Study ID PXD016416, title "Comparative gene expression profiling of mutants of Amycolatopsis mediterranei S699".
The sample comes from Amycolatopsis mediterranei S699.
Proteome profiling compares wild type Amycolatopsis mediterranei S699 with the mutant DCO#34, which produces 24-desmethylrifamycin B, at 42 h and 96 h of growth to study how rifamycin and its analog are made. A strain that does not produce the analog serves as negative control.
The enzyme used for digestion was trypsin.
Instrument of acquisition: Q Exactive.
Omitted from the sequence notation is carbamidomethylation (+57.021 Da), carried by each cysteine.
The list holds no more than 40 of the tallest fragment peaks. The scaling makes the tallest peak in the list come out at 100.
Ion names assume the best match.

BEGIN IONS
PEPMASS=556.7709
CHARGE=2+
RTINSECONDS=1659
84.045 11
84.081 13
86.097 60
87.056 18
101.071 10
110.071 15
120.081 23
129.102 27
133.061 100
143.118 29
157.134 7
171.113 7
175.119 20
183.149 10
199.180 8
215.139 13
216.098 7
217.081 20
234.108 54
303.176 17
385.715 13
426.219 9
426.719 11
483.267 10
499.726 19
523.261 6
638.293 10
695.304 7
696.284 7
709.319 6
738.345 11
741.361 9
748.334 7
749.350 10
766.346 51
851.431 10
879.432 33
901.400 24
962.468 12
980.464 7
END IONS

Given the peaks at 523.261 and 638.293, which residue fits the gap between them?
Observed 115.032, residue mass 115.027, matched to aspartate (D).

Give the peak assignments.
86.097 (immonium L/I) | 87.056 (immonium N) | 110.071 (immonium H) | 133.061 (y1) | 143.118 (a2) | 171.113 (b2) | 215.139 (LT internal) | 216.098 (y2-H2O) | 217.081 (y2-NH3) | 234.108 (y2) | 523.261 (b5) | 638.293 (b6) | 695.304 (b7) | 709.319 (y7-H2O) | 748.334 (b8-H2O) | 766.346 (b8) | 851.431 (a9) | 879.432 (b9) | 962.468 (b10-H2O)

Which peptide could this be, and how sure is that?
#1 GLNTHDGALTN | secure

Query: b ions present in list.
b2, b5, b6, b7, b8 and b9.